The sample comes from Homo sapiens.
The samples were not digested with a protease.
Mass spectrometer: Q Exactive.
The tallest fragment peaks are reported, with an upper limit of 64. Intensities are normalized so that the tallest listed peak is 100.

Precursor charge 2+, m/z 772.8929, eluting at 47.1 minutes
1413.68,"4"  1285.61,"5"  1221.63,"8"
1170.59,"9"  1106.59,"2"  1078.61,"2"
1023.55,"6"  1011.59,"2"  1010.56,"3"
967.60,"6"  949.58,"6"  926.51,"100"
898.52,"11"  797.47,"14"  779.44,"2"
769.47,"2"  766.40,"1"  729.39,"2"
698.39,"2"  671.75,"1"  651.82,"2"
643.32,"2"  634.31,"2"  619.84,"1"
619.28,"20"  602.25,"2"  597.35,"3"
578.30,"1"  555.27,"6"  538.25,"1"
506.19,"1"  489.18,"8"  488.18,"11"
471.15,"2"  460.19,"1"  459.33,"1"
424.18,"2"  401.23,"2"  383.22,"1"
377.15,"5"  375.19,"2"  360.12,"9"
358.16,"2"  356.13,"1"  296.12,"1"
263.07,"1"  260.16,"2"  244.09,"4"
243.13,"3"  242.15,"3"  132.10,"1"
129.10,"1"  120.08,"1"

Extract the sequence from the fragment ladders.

Precursor neutral mass is 1543.771 Da (m/z 772.8929, charge state 2+).

Series: y; read from: C-terminus; start: water plus a proton (19.018):
y1 132.10: +113.08 = L/I
y2 260.16: +128.06 = Q
y3 375.19: +115.03 = D
y5 619.28: +244.09 = a gap that could be M(+15.99) + P
Final y -> MH+: 925.50 = a gap that this step does not resolve

The b series goes from the N-terminus, and its starting value is a proton (1.007):
b? 401.23: +400.22 = a gap that this step does not resolve
b? 597.35: +196.12 = a gap that could be P + V
b? 698.39: +101.04 = T
b? 797.47: +99.08 = V
b? 926.51: +129.04 = E
b? 1023.55: +97.04 = P
b? 1170.59: +147.04 = M(+15.99)
b? 1285.61: +115.02 = D
b? 1413.68: +128.07 = Q
Delta mass, final b ion to full peptide (MH+ minus water): 113.09 = L/I

Putting the steps together: [gap 400.22][gap 196.12]TVEPM(ox)DQL. This is not a full sequence. L stands for leucine or isoleucine, which have the same mass.

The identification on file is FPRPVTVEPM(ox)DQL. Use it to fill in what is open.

400.22 = FPR (calculated 400.222)
196.12 = PV (calculated 196.121)
Whole peptide: calculated 1543.770 Da, measured 1543.771.

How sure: 0.99
Peak annotations: 120.08 is immonium F | 132.10 is y1 | 242.15 is y2-18 | 243.13 is y2-17 | 244.09 is internal DQ | 260.16 is y2 | 263.07 is internal M(ox)D | 358.16 is y3-17 | 360.12 is internal PM(ox)D | 375.19 is y3 | 383.22 is b3-18 | 401.23 is b3 | 488.18 is internal PM(ox)DQ | 555.27 is y5-64 | 597.35 is b5 | 602.25 is y5-17 | 619.28 is y5 | 634.31 is b11-18^2+ | 643.32 is b11^2+ | 698.39 is b6 | 769.47 is a7 | 779.44 is b7-18 | 797.47 is b7 | 898.52 is a8 | 926.51 is b8 | 1023.55 is b9 | 1170.59 is b10 | 1221.63 is b11-64 | 1285.61 is b11 | 1413.68 is b12